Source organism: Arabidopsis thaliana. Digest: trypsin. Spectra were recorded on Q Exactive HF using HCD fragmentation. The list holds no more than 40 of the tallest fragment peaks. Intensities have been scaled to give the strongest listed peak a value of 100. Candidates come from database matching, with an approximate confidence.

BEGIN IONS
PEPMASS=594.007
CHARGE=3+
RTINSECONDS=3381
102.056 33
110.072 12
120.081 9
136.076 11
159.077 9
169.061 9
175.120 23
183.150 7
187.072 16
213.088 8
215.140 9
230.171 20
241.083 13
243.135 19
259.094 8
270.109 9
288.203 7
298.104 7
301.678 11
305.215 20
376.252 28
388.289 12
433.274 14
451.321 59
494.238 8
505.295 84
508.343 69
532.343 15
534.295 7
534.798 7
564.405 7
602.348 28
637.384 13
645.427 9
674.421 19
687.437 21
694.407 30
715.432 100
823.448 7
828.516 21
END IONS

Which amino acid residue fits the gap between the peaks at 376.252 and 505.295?
Measured gap 129.043 versus residue mass 129.043: a match to glutamate (E).

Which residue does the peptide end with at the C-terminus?
It is lysine (K).

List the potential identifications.
(tmtpro)-AEPILEEGEGK(tmtpro) - firm, 99%

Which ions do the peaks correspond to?
451.321 → y1
508.343 → y2
637.384 → y3
694.407 → y4
823.448 → y5
376.252 → b1
505.295 → b2
602.348 → b3
715.432 → b4
828.516 → b5
687.437 → a4
159.077 → internal EG-28
169.061 → internal EG-18
187.072 → internal EG
215.140 → internal LE-28
241.083 → internal EE-18
243.135 → internal LE
259.094 → internal EE
102.056 → immonium E
305.215 → tag ion

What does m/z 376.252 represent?
The peak at m/z 376.252 belongs to b1, i.e. the first residue (A), charge 1+.

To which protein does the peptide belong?
Malonyl-CoA:anthocyanidin 5-O-glucoside-6''-O-malonyltransferase (5MAT, Q9LJB4), residues 328 to 338 (not unique: other genes encoding it, 3).